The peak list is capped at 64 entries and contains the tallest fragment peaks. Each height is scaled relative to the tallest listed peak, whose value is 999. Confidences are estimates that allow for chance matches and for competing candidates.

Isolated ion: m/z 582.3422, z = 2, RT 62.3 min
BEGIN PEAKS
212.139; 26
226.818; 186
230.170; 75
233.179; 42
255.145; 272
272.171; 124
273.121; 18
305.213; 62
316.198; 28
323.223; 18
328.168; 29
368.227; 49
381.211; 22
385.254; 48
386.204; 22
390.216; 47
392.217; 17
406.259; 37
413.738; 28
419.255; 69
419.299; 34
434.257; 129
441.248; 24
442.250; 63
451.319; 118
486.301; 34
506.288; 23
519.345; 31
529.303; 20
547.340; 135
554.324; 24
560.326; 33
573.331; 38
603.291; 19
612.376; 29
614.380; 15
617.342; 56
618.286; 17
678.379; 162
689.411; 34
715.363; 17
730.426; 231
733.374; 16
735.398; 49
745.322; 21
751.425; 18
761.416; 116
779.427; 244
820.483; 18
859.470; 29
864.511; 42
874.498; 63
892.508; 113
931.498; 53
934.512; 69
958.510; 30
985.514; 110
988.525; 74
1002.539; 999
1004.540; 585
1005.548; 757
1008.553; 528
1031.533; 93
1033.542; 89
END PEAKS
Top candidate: (tmtpro)-EIMTLPR
Match probability: 0.99
PTMs: a TMTpro tag on the N-terminus
Chemical formula: C45[13C]7H91N11[15N]2O14S
Observed mass: 1162.670 Da
Peak identities: 255.145 = y2-NH3+, 779.427 = b4+, 730.426 = y6+, 678.379 = b3+, 547.340 = b2+, 434.257 = b1+, 272.171 = y2+, 761.416 = b4-H2O+, 892.508 = b5+, 874.498 = b5-H2O+, 305.213 = tag ion, 617.342 = y5+, 368.227 = y3-NH3+, 385.254 = y3+, 864.511 = a5+, 573.331 = prec-H2O++, 406.259 = a1+, 486.301 = y4+, 519.345 = a2+

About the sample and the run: Proteins were cut into peptides with trypsin. The measurements were made on Orbitrap Fusion Lumos.